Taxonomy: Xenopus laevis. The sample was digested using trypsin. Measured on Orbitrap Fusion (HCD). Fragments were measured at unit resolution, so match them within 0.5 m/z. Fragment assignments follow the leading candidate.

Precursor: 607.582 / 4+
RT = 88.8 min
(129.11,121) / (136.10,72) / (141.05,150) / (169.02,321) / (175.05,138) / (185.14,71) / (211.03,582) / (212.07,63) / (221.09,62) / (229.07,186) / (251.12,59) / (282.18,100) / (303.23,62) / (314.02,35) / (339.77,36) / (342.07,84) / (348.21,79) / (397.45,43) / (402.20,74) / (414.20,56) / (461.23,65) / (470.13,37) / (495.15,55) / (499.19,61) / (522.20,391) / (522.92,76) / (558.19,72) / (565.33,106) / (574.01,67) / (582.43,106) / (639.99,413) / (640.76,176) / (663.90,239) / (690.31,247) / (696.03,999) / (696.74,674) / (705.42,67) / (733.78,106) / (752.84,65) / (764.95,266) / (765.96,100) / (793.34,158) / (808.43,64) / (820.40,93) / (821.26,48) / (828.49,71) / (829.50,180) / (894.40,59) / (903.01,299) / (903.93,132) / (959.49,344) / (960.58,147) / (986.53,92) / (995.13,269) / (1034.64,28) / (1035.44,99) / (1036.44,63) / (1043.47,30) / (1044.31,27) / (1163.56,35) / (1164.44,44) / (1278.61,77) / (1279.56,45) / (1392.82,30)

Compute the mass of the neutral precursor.
(m/z − 1.00728) × 4 = 2426.299 Da.

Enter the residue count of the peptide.
The peptide is 20 residues long.

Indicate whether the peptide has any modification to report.
Yep: acetylation on the N-terminus.

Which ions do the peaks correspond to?
175.05 y1 +R | 303.23 y2 +K | 402.20 y3 +V | 565.33 y4 +Y | 339.77 y5²⁺ +L | 793.34 y6 +D | 397.45 y6²⁺ | 461.23 y7²⁺ +Q | 1035.44 y8 +N | 1163.56 y9 +K | 582.43 y9²⁺ | 1278.61 y10 +D | 639.99 y10²⁺ | 764.95 y12²⁺ +HI | 829.50 y13²⁺ +E | 903.01 y14²⁺ +F | 959.49 y15²⁺ +L | 995.13 y16²⁺ +A | 663.90 y16³⁺ | 1043.47 y17²⁺ +P | 733.78 y18³⁺ +L | 229.07 b2 +(ac)-SV | 342.07 b3 +L | 1392.82 b12 | 820.40 y13-H2O²⁺ | 1034.64 y17-H2O²⁺ | 211.03 b2-H2O | 314.02 a3 | 696.03 y17³⁺ or y11²⁺ | 136.10 Y immonium | 1279.56 y10 13C

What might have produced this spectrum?
(ac)-SVLPALFEHIDKNQDLYVKR
Chance of being right: 0.99
Close rivals: none